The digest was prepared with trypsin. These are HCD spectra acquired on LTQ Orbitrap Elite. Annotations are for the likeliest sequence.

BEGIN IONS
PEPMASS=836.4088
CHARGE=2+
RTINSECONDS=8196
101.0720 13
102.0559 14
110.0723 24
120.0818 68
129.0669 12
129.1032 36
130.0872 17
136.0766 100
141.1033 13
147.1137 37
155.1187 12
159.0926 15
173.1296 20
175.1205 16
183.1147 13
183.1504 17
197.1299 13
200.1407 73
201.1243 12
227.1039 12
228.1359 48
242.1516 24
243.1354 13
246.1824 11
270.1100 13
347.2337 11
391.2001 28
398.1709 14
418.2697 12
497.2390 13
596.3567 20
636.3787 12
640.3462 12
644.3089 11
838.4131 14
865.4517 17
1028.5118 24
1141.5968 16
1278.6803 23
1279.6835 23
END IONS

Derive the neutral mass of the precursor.
1670.803 Da. Working: subtract the proton mass 1.00728 from the m/z, then multiply by 2.

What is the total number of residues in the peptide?
It contains 15 residues.

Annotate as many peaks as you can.
147.1137 -> y1 +K | 347.2337 -> y3 +SI | 418.2697 -> y4 +A | 636.3787 -> y6 +AF | 865.4517 -> y8 +ND | 1028.5118 -> y9 +Y | 1141.5968 -> y10 +L | 129.0669 -> b2 +GA | 242.1516 -> b3 +I | 644.3089 -> b6 +EC[Carbamidomethyl]L | 129.1032 -> y1-H2O | 130.0872 -> y1-NH3 | 101.0720 -> a2 | 173.1296 -> internal SI-CO | 183.1147 -> internal SI-H2O | 201.1243 -> internal SI | 243.1354 -> internal IE | 391.2001 -> internal LYN | 102.0559 -> E immonium | 120.0818 -> F immonium | 136.0766 -> Y immonium

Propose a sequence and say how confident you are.
GAIEC[Carbamidomethyl]LYNDAFASIK (firm)